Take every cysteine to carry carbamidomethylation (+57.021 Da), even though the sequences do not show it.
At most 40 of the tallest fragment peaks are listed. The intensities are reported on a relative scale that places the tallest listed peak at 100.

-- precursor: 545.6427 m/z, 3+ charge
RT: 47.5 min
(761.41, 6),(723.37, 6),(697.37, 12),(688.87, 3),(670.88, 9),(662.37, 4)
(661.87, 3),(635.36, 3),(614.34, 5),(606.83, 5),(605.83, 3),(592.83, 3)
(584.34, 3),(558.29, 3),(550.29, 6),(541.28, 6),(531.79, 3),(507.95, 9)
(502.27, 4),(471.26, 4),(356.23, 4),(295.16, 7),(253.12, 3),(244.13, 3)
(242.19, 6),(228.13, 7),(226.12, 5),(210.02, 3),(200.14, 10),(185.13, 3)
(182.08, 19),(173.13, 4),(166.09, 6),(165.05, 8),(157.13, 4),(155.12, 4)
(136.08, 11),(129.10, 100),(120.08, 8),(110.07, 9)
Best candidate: IKNLDKSIDNKALY
Est. probability: 99%
Molecular formula: C73H123N19O23
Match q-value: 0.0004
Measured neutral mass: 1633.906 Da
Assignments:
(761.41, 6) y13^2,(723.37, 6) y6,(697.37, 12) y12^2,(688.87, 3) ?,(670.88, 9) b12^2,(662.37, 4) b12-NH3^2
(661.87, 3) b12-H2O^2,(635.36, 3) b11^2,(614.34, 5) ?,(606.83, 5) ?,(605.83, 3) ?,(592.83, 3) ?
(584.34, 3) b5,(558.29, 3) ?,(550.29, 6) ?,(541.28, 6) ?,(531.79, 3) ?,(507.95, 9) y13^3
(502.27, 4) ?,(471.26, 4) int. KNLD,(356.23, 4) b3,(295.16, 7) y2,(253.12, 3) ?,(244.13, 3) ?
(242.19, 6) b2,(228.13, 7) ?,(226.12, 5) ?,(210.02, 3) ?,(200.14, 10) ?,(185.13, 3) ?
(182.08, 19) y1,(173.13, 4) ?,(166.09, 6) ?,(165.05, 8) ?,(157.13, 4) ?,(155.12, 4) ?
(136.08, 11) Y immonium,(129.10, 100) ?,(120.08, 8) ?,(110.07, 9) ?

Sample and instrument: This one is from Homo sapiens. Enzyme: chymotrypsin. Run on Q Exactive Plus, fragmented with HCD.